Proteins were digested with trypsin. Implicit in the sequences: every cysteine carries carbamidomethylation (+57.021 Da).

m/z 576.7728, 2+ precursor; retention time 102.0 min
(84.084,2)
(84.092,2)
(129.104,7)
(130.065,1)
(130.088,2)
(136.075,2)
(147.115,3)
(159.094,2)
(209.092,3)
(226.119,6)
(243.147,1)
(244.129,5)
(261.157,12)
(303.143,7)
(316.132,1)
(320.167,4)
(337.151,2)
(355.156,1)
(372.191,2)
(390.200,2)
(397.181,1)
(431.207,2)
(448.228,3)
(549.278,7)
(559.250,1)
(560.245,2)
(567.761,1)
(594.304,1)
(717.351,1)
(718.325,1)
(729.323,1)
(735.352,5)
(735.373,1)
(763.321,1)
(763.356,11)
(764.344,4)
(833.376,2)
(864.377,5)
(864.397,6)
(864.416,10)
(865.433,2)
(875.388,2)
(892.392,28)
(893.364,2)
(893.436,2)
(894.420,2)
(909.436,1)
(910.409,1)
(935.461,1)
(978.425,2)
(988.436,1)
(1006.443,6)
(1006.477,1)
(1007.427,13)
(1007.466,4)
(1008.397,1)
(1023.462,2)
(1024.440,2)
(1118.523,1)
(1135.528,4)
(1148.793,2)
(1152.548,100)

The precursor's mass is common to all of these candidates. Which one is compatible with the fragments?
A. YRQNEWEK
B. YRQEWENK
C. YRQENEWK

Answer: B

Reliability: 98%
Matched peaks: y(1)-H2O 129.104 | y(1)-NH3 130.088 | imm(Y) 136.075 | y(1) 147.115 | imm(W) 159.094 | y(2)-H2O 243.147 | y(2)-NH3 244.129 | y(2) 261.157 | b(2)-NH3 303.143 | b(2) 320.167 | y(3)-H2O 372.191 | y(3) 390.200 | b(3)-NH3 431.207 | b(3) 448.228 | y(4)-NH3 559.250 | b(4)-NH3 560.245 | precursor-H2O++ 567.761 | b(5) 763.356 | y(6) 833.376 | b(6) 892.392 | b(7)-H2O 988.436 | b(7) 1006.443 | precursor 1152.548